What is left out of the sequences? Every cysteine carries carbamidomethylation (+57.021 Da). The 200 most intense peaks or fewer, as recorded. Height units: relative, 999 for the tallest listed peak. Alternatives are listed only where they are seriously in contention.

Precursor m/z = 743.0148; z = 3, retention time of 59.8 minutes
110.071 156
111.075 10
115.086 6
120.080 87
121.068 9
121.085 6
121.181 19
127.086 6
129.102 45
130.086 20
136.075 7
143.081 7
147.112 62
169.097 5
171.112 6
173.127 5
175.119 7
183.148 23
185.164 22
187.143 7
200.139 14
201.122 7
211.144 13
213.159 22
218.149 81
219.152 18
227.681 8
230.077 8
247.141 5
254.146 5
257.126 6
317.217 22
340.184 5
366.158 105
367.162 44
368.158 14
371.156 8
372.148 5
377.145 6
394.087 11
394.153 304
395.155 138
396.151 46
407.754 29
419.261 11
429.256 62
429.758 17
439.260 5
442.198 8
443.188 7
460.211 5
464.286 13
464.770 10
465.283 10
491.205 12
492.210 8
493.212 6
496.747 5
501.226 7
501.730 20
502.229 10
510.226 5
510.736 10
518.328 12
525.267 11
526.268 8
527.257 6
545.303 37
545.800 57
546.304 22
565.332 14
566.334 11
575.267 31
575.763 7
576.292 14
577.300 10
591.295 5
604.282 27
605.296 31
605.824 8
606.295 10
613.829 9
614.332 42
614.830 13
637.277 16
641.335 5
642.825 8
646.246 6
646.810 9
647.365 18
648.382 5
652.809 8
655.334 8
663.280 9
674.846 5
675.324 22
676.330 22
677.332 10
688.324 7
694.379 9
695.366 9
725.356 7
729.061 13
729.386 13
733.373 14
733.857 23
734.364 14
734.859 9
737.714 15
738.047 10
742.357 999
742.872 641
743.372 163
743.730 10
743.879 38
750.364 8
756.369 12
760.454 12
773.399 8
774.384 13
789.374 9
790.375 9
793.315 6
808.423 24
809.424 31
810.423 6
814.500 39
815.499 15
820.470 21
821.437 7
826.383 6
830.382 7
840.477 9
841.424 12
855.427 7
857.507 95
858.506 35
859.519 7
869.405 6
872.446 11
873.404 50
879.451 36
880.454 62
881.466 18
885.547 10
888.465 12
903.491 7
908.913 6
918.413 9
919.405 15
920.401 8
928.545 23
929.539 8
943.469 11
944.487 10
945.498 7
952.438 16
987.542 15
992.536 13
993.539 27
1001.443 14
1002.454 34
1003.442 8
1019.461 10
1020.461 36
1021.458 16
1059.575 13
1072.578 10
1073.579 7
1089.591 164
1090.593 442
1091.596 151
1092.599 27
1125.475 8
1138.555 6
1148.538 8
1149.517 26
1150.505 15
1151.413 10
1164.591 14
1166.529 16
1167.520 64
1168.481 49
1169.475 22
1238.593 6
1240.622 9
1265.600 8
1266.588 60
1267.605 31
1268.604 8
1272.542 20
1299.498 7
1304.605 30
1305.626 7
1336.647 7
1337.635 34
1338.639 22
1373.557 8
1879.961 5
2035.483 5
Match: AANDAGYFNDEMAPIEVK[Carbamyl]TK - very low, 30%; AANDAGYFNDEMAPIEVKTK[Carbamyl] - very low, 10%
Precursor neutral mass: 2226.023 Da
Fragment annotation (first sequence): y1 +K = 147.11, y3 +K[Carbamyl]T = 419.26, y4 +V = 518.33, y5 +E = 647.37, y6 +I = 760.45, y7 +P = 857.51, y7^2+ = 429.26, y8 +A = 928.55, y8^2+ = 464.77, y9 +M = 1059.58, b2 +AA = 143.08, b3 +N = 257.13, b4 +D = 372.15, b5 +A = 443.19, b7 +GY = 663.28, b12 = 1299.50, y1-H2O = 129.10, y1-NH3 = 130.09, y7-NH3 = 840.48, b7-NH3 = 646.25, b8-NH3 = 793.32, b11-NH3 = 1151.41, a2 = 115.09, imm(F) = 120.08, imm(Y) = 136.08, imm(F) isotope = 121.09, y7^2+ isotope = 429.76, y7 isotope = 858.51

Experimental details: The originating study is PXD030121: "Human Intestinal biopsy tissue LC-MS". Sample organism: Homo sapiens. The sample: material: colon biopsy tissue; clinical group: severe ulcerative colitis; treatment: none (no infliximab history). Proteolysis was carried out with trypsin. Instrument and fragmentation method: Orbitrap Exploris 480, HCD.